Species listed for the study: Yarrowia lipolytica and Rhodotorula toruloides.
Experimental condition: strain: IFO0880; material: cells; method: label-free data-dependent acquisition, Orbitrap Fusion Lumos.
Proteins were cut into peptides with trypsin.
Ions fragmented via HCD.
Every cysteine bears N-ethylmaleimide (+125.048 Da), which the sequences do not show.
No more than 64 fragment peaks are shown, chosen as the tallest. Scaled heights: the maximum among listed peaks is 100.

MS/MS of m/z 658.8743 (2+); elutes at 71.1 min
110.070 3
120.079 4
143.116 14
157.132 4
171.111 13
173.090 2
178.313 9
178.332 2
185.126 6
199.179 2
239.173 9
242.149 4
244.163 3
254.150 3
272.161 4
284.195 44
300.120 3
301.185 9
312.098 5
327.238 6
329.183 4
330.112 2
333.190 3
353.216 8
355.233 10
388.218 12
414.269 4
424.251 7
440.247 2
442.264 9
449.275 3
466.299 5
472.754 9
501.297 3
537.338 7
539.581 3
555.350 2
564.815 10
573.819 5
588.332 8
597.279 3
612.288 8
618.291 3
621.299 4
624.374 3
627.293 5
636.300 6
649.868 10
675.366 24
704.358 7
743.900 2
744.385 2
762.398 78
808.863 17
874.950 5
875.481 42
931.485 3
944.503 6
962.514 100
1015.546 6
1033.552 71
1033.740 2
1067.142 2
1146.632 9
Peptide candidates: {"GLLASLSSSISGPK": "99%"}
Chemical formula: C57H101N15O20 | Matched intensity: 80% | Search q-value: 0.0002 | Residues the ladder does not order: G1-L2, P13-K14
Ions assigned: y2 = 244.163, y3 = 301.185, y4 = 388.218, y5 = 501.297, y6 = 588.332, y7 = 675.366, y8 = 762.398, y9 = 875.481, y10 = 962.514, y11 = 1033.552, y12 = 1146.632, y12++ = 573.819, b2 = 171.111, b3 = 284.195, b4 = 355.233, b5 = 442.264, b6 = 555.350, y7-H2O++ = 329.183, y8-H2O = 744.385, y10-H2O = 944.503, y10-H2O++ = 472.754, y11-H2O = 1015.546, y12-H2O++ = 564.815, b5-H2O = 424.251, b6-H2O = 537.338, b7-H2O = 624.374, a2 = 143.116, a4 = 327.238, a5 = 414.269, prec-H2O++ = 649.868, internal LA-CO = 157.132, internal LA = 185.126, internal LAS-H2O = 254.150, internal LAS = 272.161